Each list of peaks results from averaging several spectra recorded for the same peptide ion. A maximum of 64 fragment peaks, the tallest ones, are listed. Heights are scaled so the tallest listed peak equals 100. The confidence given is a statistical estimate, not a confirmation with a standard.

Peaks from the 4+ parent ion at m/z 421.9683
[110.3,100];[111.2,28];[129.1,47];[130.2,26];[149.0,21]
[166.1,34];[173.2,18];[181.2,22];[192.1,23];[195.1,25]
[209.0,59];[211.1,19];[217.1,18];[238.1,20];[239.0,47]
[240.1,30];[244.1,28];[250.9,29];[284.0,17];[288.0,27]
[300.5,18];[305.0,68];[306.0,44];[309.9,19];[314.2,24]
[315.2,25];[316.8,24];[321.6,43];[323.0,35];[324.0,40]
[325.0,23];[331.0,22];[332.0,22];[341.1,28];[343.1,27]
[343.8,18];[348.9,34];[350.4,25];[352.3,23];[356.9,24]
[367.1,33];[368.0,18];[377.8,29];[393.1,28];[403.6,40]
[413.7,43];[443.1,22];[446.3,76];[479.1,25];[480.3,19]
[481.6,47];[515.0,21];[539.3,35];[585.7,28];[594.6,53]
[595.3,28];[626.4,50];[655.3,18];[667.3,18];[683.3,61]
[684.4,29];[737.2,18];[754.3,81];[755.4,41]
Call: HTQLQDAHAGERPPK
Conf.: almost certain
Modified residues: none
Matched intensity: 34%
Residues whose order the peaks leave open: H1-T2, L4-Q5, P14-K15
Annotated peaks:
244.1 y2
341.1 y3
626.4 y5
683.3 y6
754.3 y7
377.8 y7++
446.3 y8++
481.6 y9++
321.6 y9+++
539.3 y10++
239.0 b2
367.1 b3
594.6 b11++
211.1 a2
684.4 y6 13C
755.4 y7 13C

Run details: Organism(s): Zea mays. The data were collected using HCD fragmentation. Expect fragment mass errors of up to 0.5 m/z.